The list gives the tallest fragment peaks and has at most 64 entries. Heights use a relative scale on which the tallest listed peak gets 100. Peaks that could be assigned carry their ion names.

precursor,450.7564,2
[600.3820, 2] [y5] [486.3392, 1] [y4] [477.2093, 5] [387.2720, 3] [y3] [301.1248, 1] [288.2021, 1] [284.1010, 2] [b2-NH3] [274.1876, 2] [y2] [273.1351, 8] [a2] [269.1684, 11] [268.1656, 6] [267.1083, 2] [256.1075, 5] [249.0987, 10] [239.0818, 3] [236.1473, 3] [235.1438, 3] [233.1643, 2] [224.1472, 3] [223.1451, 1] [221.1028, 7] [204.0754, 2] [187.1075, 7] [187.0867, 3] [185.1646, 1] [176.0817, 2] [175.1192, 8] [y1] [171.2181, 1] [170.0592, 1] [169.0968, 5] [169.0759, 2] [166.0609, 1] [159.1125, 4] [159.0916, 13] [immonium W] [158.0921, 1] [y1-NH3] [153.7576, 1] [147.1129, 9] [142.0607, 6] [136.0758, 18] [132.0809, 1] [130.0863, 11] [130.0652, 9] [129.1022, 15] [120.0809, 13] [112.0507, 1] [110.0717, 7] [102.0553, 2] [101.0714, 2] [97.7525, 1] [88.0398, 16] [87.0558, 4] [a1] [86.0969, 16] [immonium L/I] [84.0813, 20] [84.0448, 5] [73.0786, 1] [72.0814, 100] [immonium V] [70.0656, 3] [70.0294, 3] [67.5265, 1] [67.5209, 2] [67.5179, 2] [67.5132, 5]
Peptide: NWNVLVR
Match confidence: very strong
Precursor mass error: +0.6 ppm
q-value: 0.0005
From protein: Uncharacterized protein (BG04_5207, A0A0B6A754)
Observed mass: 899.498 Da

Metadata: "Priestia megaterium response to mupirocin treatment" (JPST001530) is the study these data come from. The sample analysed here came from Priestia megaterium NBRC 15308 = ATCC 14581. Conditions of this sample: strain: NBRC 15308 (ATCC 14581). The protease here was trypsin. Mass spectrometer: Q Exactive.